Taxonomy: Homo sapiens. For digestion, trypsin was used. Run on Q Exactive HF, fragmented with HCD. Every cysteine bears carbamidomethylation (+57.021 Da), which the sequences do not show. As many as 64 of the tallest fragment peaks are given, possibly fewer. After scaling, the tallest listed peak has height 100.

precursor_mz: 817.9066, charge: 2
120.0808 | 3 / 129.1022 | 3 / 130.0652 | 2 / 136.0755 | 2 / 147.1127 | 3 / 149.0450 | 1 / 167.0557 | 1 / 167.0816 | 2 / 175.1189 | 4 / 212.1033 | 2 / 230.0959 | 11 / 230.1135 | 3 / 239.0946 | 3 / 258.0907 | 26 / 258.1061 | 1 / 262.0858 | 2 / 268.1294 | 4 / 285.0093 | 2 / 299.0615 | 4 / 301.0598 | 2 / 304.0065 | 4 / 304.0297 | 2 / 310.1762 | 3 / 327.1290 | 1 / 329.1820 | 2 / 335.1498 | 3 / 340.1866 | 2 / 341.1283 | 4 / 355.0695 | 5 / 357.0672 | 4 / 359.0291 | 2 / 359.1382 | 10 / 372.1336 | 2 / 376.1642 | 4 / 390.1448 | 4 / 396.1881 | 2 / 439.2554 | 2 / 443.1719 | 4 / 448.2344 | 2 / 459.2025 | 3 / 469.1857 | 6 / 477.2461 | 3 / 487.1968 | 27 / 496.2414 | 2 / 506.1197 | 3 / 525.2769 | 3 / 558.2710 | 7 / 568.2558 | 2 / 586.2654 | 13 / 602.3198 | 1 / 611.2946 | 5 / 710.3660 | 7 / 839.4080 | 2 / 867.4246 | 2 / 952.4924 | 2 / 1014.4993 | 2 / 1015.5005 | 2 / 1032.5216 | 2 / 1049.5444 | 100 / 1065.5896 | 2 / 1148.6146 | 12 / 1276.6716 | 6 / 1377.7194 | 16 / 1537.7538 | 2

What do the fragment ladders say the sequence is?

Precursor: m/z 817.9066; charge: 2+; neutral mass: 1633.799 Da.

From a start of water plus a proton (19.018), the y ions read from the C-terminal end:
y1 175.1189: +156.1011 = R
y2 335.1498: +160.0309 = C(+57.02)
y3 448.2344: +113.0846 = L/I
y4 611.2946: +163.0602 = Y
y5 710.3660: +99.0714 = V
y6 839.4080: +129.0420 = E
y7 952.4924: +113.0844 = L/I
y8 1049.5444: +97.0520 = P
y9 1148.6146: +99.0702 = V
y10 1276.6716: +128.0570 = Q
y11 1377.7194: +101.0478 = T
y12 1537.7538: +160.0344 = C(+57.02)
Mass difference, last y ion to MH+: 97.05 = P

Take a proton (1.007) as the start and read the b series from the N-terminus:
b2 258.0907: +257.0834 = a gap consistent with C(+57.02) + P, or E + Q
b3 359.1382: +101.0475 = T
b4 487.1968: +128.0586 = Q
b5 586.2654: +99.0686 = V

Matched to PCTQVPLEVYLCR, 1633.796 Da calc. The steps do not tell L from I, so the letters chosen there are not shown by the ladders.

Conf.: very strong
Fragment assignments: 136.0755 (imm. Y), 175.1189 (y1), 212.1033 (int TQ-H2O), 230.0959 (a2), 230.1135 (int TQ), 258.0907 (b2), 262.0858 (int CT), 329.1820 (int TQV), 335.1498 (y2), 340.1866 (int PLE), 341.1283 (b3-H2O), 359.1382 (b3), 372.1336 (int CTQ-H2O), 390.1448 (int CTQ), 439.2554 (int VPLE), 448.2344 (y3), 459.2025 (a4), 469.1857 (b4-H2O), 487.1968 (b4), 525.2769 (y8++), 558.2710 (a5), 568.2558 (b5-H2O), 586.2654 (b5), 602.3198 (int PLEVY), 611.2946 (y4), 710.3660 (y5), 839.4080 (y6), 952.4924 (y7), 1032.5216 (y8-NH3), 1049.5444 (y8), 1148.6146 (y9), 1276.6716 (y10), 1377.7194 (y11), 1537.7538 (y12)